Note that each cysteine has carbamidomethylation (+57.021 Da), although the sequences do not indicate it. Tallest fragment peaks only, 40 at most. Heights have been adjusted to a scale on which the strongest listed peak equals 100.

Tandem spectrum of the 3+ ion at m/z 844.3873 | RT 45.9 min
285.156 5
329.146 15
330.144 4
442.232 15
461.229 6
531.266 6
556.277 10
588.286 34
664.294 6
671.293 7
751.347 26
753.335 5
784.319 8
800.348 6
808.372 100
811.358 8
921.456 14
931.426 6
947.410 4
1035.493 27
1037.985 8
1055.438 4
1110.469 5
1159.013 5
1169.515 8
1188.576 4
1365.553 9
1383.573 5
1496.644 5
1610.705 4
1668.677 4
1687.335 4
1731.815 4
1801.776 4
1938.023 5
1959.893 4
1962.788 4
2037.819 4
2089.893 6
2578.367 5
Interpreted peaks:
  531.27 y4
  588.29 y5 +G
  751.35 y6 +Y
  808.37 y7 +G
  921.46 y8 +I
  461.23 y8++
  1035.49 y9 +N
  1731.82 y15
  2089.89 y18 +NDE
  1159.01 y20++ +NL
  329.15 b3 +DVN
  442.23 b4 +L
  556.28 b5 +N
  671.29 b6 +D
  800.35 b7 +E
  947.41 b8 +F
  1110.47 b9 +Y
  1383.57 b12 +DTG
  1496.64 b13 +L
  1610.71 b14 +N
  1188.58 y11-NH3
  1365.55 b12-H2O
  285.16 internal GLN
Best hit: DVNLNDEFYDTGLNIGYGQNNR, 99%
Modified residues: none
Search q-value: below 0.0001
Observed mass: 2530.140 Da
Stretches of unproven order: D1-V2, D10-G12, Q19-R22

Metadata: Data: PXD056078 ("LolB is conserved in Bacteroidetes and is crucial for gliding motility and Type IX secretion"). Sample origin: Flavobacterium johnsoniae. Protease: trypsin. Instrument of acquisition: timsTOF Pro.